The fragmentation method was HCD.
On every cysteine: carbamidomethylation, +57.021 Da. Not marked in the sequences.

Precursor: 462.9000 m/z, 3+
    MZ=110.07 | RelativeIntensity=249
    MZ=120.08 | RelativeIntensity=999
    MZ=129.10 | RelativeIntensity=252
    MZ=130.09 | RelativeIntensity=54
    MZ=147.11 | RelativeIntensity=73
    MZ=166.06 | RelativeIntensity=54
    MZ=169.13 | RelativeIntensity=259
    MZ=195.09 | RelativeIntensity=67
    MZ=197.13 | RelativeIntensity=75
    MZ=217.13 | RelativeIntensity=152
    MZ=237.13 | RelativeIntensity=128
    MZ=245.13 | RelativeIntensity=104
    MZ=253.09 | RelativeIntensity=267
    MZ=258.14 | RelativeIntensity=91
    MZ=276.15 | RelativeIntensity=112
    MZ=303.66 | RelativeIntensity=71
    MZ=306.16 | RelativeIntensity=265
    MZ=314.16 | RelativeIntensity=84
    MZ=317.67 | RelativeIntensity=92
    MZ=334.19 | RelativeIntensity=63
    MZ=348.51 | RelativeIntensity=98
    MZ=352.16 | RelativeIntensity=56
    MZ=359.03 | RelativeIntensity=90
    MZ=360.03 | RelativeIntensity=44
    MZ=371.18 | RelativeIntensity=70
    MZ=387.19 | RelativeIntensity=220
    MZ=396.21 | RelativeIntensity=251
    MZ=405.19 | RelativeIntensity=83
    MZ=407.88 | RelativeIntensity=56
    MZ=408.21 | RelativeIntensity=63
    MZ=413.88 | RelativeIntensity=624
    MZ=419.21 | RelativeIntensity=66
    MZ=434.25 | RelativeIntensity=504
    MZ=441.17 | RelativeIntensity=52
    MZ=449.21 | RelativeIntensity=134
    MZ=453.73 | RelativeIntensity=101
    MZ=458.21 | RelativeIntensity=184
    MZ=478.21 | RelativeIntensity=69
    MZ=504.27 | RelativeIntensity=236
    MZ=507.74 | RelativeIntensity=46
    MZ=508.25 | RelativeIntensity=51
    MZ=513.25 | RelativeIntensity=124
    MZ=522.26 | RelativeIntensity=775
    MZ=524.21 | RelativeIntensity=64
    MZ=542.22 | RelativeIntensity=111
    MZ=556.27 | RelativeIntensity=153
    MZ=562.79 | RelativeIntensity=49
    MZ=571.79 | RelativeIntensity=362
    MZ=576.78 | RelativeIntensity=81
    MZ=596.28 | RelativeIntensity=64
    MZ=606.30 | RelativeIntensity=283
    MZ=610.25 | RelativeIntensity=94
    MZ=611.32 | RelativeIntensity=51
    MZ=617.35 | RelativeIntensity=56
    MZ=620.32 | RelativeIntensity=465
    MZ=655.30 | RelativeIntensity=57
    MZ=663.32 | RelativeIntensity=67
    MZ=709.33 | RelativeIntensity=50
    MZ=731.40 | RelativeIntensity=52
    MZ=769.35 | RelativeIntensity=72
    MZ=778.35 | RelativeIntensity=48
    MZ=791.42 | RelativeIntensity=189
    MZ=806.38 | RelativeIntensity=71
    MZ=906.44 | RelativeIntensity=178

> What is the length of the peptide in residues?
Residue count: 12.

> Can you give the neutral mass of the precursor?
M = (m/z − 1.00728) × 3 = 1385.678 Da.

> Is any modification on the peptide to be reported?
No, none.

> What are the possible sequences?
FPVHDGKGDMRK
Match confidence: good, 90%

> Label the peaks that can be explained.
110.07 is immonium H | 120.08 is immonium F | 129.10 is y1-H2O | 130.09 is y1-NH3 | 147.11 is y1 | 169.13 is int PV-CO | 197.13 is int PV | 217.13 is a2 | 237.13 is int VH | 245.13 is b2 | 253.09 is int HD | 303.66 is y5^2+ | 334.19 is int PVH | 348.51 is y9^3+ | 352.16 is int VHD | 396.21 is y7^2+ | 413.88 is y11^3+ | 434.25 is y3 | 449.21 is int PVHD | 453.73 is y8^2+ | 513.25 is y9-H2O^2+ | 522.26 is y9^2+ | 562.79 is y10-H2O^2+ | 571.79 is y10^2+ | 596.28 is b5 | 606.30 is y5 | 620.32 is y11^2+ | 791.42 is y7 | 906.44 is y8